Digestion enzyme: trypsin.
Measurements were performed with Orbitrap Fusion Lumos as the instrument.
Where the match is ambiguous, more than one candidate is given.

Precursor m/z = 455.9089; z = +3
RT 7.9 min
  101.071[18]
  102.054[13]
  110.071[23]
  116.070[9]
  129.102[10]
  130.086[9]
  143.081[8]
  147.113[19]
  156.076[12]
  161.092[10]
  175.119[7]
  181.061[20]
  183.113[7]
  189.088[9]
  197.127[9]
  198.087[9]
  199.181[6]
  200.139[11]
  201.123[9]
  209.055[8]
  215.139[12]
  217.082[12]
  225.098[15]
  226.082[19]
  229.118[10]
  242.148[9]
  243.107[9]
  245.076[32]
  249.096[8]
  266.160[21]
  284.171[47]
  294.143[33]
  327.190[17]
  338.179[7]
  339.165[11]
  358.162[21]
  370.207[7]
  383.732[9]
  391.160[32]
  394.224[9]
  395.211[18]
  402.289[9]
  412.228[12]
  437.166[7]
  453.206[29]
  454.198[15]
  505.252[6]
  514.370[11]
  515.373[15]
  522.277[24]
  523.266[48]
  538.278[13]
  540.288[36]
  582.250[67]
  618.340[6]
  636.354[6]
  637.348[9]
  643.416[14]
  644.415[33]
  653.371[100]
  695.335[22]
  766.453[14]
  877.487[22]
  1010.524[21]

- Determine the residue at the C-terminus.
  Lysine, i.e. K.

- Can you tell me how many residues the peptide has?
  Peptide length = 11 residues.

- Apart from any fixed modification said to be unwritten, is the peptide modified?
  No, nothing to report.

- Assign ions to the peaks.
  a1 (101.07), immonium E (102.05), immonium H (110.07), y1-H2O (129.10), y1-NH3 (130.09), y1 (147.11), int LD-CO (201.12), int DE-CO (217.08), b2-H2O (225.10), b2-NH3 (226.08), int LD (229.12), int LQ (242.15), b2 (243.11), int DE (245.08), y2-H2O (266.16), y2 (284.17), y5²⁺ (327.19), b3-H2O (338.18), b3-NH3 (339.17), int LDE (358.16), int LQQ (370.21), y6²⁺ (383.73), y3 (412.23), b4-H2O (453.21), b4-NH3 (454.20), y4-H2O (522.28), y4-NH3 (523.27), y4 (540.29), b5-H2O (582.25), y5-NH3 (636.35), y5 (653.37), b6-H2O (695.34), y6 (766.45), y7-H2O (877.49), y8 (1010.52)

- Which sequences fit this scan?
  1) QNLDEILQQHK | 99%

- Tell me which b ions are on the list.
  b2.

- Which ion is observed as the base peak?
  Identity of m/z 653.371: y5 - the last 5 residues (LQQHK), charge 1+.

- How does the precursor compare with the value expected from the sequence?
  Calculation gives m/z 455.9089, hence an error of 0.0 ppm.

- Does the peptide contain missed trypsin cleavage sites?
  Missed sites: 0.